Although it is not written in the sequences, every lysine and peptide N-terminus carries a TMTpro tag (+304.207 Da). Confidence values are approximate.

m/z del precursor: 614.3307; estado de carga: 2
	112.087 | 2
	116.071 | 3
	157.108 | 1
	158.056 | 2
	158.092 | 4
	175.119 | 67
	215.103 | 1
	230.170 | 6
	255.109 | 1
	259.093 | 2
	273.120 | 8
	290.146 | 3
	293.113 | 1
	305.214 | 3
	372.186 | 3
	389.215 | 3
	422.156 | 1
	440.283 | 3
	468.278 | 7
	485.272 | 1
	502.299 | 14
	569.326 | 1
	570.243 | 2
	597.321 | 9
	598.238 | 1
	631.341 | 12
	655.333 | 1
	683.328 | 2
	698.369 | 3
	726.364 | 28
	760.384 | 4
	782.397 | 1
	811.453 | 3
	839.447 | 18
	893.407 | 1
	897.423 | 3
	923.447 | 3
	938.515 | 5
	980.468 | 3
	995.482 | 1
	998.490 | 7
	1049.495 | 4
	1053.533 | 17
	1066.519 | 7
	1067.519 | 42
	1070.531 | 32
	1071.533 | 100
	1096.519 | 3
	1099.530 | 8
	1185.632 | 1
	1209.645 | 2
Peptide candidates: {"YEEIVDR": 0.95}
Mass error: +0.1 ppm; Share of listed intensity explained: 45%; Backbone bonds with an ion: 6 of 6; Neutral mass: 1226.647 Da; Order taken from the database: none
Annotated peaks:
* 112.09 = imm R-NH3
* 157.11 = y1-H2O+
* 158.09 = y1-NH3+
* 175.12 = y1+
* 215.10 = internal VD
* 259.09 = internal EE
* 273.12 = y2-NH3+
* 290.15 = y2+
* 305.21 = whole tag
* 372.19 = y3-NH3+
* 389.22 = y3+
* 440.28 = a1+
* 468.28 = b1+
* 485.27 = y4-NH3+
* 502.30 = y4+
* 569.33 = a2+
* 597.32 = b2+
* 631.34 = y5+
* 698.37 = a3+
* 726.36 = b3+
* 760.38 = y6+
* 811.45 = a4+
* 839.45 = b4+
* 938.52 = b5+

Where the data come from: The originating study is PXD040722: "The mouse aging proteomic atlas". The sample originates from Mus musculus. Recorded for this sample: strain: C57BL/6J; genotype: wild type; mixed in run: ages 6, 15, 24 and 30 months. The sample was digested using trypsin. Instrument of acquisition: Orbitrap Fusion Lumos.